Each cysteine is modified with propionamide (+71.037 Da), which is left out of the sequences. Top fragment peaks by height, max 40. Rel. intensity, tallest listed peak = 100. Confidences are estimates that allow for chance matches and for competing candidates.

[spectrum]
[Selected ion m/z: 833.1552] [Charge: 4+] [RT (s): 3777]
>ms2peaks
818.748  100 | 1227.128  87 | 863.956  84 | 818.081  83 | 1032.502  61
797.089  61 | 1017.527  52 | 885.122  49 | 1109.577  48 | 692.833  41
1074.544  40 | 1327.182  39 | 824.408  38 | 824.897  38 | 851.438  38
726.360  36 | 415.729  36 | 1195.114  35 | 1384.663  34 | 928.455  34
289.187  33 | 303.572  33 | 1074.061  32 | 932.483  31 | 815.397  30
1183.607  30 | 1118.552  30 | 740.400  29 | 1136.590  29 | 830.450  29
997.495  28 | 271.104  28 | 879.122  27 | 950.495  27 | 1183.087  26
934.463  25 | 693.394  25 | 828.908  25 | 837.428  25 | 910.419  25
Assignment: NSSNQM[Oxidation]TVSM[Oxidation]ALGLHPWIANISDHQYLAAK
Certainty: strong
Chemical formula: C144H225N41O46S2
Explained intensity: 39%
Cleavages seen: 11 of 29
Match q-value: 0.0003
Peak identities:
y3	289.187
y6	693.394
y7	830.450
y7(2+)	415.729
y9	1032.502
y15(2+)	863.956
y16(2+)	932.483
y18(2+)	1017.527
y19(2+)	1074.061
y20(2+)	1109.577
y21(2+)	1183.087
y22(3+)	818.081
y8-NH3	928.455
b3-H2O	271.104
prec-NH3(4+)	828.908

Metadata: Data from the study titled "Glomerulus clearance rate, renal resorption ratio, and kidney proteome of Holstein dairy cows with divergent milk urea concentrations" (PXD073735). The sample under study is from Bos taurus. Sample conditions: strain: German Holstein; material: kidney cortex and medulla; medium: total mixed ration, 15% crude protein. The digest was prepared with trypsin. Instrument for these spectra: Q Exactive HF.